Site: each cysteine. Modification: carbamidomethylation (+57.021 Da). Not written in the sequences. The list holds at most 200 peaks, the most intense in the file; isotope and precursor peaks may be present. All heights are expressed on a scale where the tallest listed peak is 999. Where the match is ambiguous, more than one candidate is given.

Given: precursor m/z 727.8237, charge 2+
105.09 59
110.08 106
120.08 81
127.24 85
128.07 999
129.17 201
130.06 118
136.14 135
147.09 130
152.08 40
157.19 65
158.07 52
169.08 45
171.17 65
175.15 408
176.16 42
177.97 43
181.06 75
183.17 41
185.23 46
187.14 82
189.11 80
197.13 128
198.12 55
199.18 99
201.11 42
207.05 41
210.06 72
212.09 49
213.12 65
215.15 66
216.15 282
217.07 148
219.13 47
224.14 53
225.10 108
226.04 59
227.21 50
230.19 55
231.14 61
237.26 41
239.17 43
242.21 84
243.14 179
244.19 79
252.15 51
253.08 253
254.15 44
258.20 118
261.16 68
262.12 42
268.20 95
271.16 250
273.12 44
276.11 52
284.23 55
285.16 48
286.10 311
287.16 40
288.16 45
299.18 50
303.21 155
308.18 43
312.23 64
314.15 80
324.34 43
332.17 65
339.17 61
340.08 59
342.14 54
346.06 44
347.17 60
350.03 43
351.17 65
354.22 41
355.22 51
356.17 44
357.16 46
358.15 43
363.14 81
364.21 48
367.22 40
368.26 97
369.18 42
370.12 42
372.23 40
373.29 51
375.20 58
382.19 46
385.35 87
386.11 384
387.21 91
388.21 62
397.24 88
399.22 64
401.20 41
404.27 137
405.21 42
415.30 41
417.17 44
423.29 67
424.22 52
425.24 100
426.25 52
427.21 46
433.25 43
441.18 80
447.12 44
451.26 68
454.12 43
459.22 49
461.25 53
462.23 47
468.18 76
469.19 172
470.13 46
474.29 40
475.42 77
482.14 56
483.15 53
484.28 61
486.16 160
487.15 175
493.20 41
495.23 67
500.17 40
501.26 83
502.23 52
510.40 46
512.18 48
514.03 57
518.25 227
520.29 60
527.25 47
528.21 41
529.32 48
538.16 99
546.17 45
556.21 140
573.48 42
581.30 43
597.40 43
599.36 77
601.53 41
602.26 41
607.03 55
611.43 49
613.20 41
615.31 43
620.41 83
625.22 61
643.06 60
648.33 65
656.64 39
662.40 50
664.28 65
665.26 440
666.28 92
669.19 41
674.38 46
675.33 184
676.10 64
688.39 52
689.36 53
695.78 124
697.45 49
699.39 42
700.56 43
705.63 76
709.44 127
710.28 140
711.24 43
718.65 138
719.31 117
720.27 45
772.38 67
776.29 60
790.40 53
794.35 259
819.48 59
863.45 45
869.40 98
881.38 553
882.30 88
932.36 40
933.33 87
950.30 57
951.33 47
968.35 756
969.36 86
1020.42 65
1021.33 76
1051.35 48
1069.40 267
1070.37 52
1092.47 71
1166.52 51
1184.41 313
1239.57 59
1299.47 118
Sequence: [Acetyl]-LDDTSSEFNTQR, 0.90
Mods: acetylation on the N-terminus
Chemical formula: C59H91N17O26
Precursor mass error: +0.5 ppm
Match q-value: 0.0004
Measured neutral mass: 1453.633 Da
Labelled peaks: 175.15 y1 | 303.21 y2 | 404.27 y3 | 518.25 y4 | 665.26 y5 | 794.35 y6 | 881.38 y7 | 441.18 y7 2+ | 968.35 y8 | 1069.40 y9 | 1184.41 y10 | 1299.47 y11 | 271.16 b2 | 386.11 b3 | 487.15 b4 | 286.10 y2-NH3 | 500.17 y4-H2O | 501.26 y4-NH3 | 776.29 y6-H2O | 253.08 b2-H2O | 469.19 b4-H2O | 556.21 b5-H2O | 128.07 a1 | 243.14 a2 | 459.22 a4 | 546.17 a5 | 718.65 p-H2O 2+ | 120.08 Imm-F | 405.21 y3 iso1 | 470.13 b4-H2O iso1 | 666.28 y5 iso1 | 882.30 y7 iso1 | 969.36 y8 iso1 | 1070.37 y9 iso1

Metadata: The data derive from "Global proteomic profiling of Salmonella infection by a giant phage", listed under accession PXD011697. Material from Salmonella phage SPN3US was analysed. Recorded for this sample: material: cells; medium: M9CA medium with glucose. Digestion protease: trypsin. Source instrument: Orbitrap Fusion Lumos. Fragments were measured at unit resolution, so match them within 0.5 m/z.